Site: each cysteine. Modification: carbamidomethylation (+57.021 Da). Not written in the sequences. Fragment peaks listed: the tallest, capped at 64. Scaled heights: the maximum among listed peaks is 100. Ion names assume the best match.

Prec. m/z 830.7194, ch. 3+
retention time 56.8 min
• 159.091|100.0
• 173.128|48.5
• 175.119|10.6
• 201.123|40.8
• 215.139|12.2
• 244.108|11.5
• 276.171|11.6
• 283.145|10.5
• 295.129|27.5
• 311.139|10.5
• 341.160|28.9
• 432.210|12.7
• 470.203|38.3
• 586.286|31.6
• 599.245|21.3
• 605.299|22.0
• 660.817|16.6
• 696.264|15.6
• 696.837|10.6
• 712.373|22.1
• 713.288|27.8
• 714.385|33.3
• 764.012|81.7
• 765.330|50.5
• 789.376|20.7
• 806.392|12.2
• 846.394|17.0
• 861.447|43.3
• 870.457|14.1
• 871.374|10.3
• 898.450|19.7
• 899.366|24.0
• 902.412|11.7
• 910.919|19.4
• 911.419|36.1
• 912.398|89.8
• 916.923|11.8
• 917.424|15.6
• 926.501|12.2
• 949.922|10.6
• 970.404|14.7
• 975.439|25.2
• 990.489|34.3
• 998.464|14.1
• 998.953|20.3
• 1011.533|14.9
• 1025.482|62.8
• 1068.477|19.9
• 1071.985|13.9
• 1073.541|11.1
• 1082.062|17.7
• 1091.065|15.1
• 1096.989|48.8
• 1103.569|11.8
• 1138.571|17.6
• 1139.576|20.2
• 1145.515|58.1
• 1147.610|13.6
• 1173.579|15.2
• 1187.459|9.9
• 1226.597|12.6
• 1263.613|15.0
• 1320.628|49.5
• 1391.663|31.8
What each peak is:
- imm. W, 159.091
- y18^3+, 764.012
- y18^2+, 1145.515
- y10, 1320.628
- y17^2+, 1096.989
- a2, 173.128
- y6, 861.447
- b2, 201.123
- int PGWE, 470.203
- y14^2+ iso1, 911.419
- y7, 990.489
- y5, 714.385
- y11, 1391.663
- y4, 586.286
- int PGW, 341.160
- int PGWEEN, 713.288
- y2, 295.129
- y15^2+, 975.439
- int PGWEE, 599.245
- y12^2+, 789.376
- y16^2+, 1068.477
- y14^2+, 910.919
- y13^2+, 846.394
- y10^2+, 660.817
- y9, 1263.613
- y8, 1103.569
- y14-17^2+, 902.412
- int FK, 276.171
- int GW, 244.108
- int YF, 311.139
- int YF-28, 283.145
Peptide call: VTPGWEENWAGCLEFKKYFE
ID confidence: confident
Chemical formula: C117H160N26O33S
Monoisotopic mass: 2489.1362 Da
Intensity explained: 60%
Cleavages seen: 16 of 19
Taxon: Drosophila melanogaster
Precursor neutral mass: 2489.136 Da
Order taken from the database: V1-T2, K17-Y18, F19-E20

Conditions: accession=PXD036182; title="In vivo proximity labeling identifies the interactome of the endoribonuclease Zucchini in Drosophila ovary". The origin of the sample is Drosophila melanogaster. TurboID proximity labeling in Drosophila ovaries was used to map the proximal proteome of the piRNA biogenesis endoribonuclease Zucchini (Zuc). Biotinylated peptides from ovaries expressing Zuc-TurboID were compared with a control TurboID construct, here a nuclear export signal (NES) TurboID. Recorded for this sample: material: ovary; extract: streptavidin-enriched biotinylated peptides. Protein cleavage by trypsin. The fragmentation method was HCD, and the measurements were made on Orbitrap Eclipse.